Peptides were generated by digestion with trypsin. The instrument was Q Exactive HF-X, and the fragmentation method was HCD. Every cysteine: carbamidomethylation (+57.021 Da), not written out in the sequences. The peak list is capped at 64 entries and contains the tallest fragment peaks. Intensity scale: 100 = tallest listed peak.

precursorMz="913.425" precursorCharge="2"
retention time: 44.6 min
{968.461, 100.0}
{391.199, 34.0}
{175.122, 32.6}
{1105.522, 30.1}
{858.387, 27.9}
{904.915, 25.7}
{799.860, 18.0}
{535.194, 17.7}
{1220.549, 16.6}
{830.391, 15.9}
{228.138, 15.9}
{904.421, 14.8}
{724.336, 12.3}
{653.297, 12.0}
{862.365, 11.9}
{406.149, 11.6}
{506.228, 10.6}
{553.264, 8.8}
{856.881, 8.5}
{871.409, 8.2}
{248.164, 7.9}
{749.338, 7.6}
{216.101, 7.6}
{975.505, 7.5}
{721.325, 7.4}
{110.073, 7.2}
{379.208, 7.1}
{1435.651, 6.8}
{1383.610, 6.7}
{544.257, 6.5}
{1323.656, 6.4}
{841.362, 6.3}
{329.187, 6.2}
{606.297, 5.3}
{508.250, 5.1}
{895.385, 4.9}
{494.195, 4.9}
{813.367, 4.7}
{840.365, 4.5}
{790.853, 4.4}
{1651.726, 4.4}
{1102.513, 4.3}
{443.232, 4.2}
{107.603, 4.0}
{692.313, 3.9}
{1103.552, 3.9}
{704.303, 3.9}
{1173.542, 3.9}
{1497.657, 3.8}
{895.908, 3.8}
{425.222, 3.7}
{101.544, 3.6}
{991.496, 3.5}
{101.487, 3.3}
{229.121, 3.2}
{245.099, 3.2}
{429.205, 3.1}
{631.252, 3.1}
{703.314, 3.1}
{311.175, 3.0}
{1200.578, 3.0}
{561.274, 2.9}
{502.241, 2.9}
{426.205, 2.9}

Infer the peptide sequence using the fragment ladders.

The precursor is at m/z 913.425, its charge is 2+, and its neutral mass is 1824.835 Da.

y series, C-terminal end first, starting from the mass of water plus a proton (19.018):
y1 175.122: +156.104 = R
y3 391.199: +216.077 = a mass that would fit D + T, or E + S
y4 506.228: +115.029 = D
y5 653.297: +147.069 = F
y6 724.336: +71.039 = A
y7 871.409: +147.073 = F
y8 968.461: +97.052 = P
y9 1105.522: +137.061 = H
y10 1220.549: +115.027 = D
y11 1383.610: +163.061 = Y
y12 1497.657: +114.047 = N
Subtracting the last y ion from MH+: 328.19 = residues not identified by this step

For the b series, read from the N-terminus and start from a proton (1.007):
b2 228.138: +227.131 = a mass that would fit A + R, or L/I + N, or Q + V
b3 329.187: +101.049 = T
b4 443.232: +114.045 = N
b5 606.297: +163.065 = Y
b6 721.325: +115.028 = D
b7 858.387: +137.062 = H
b9 1102.513: +244.126 = a mass that would fit F + P, or L/I + M
b10 1173.542: +71.029 = A
b12 1435.651: +262.109 = a mass that would fit D + F
b14 1651.726: +216.075 = a mass that would fit D + T, or E + S
From the final b ion to the whole peptide (MH+ minus water): 156.11 = R

These singly charged ions give only part of the sequence: {227.131}TNYDHPFAFD{216.075}R.

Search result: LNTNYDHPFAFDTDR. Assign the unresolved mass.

The gap of 227.131 is LN, calculated 227.127.
The gap of 216.075 is TD, calculated 216.075.
Total: 1824.807 Da calculated, 1824.835 Da from the precursor.

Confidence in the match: 0.99
Ions assigned:
110.07 imm(H)
175.12 y1
216.10 int. NT
228.14 b2
311.18 b3-H2O
329.19 b3
391.20 y3
425.22 b4-H2O
426.21 b4-NH3
443.23 b4
494.20 int. TNYD
506.23 y4
544.26 y9-H2O 2+
553.26 y9 2+
606.30 b5
653.30 y5
692.31 y11 2+
703.31 b6-H2O
704.30 b6-NH3
721.33 b6
724.34 y6
749.34 y12 2+
790.85 y13-H2O 2+
799.86 y13 2+
830.39 a7
841.36 b7-NH3
856.88 y14 2+
858.39 b7
871.41 y7
904.42 prec-H2O 2+
904.92 prec-NH3 2+
968.46 y8
1102.51 b9
1105.52 y9
1173.54 b10
1220.55 y10
1383.61 y11
1435.65 b12
1497.66 y12
1651.73 b14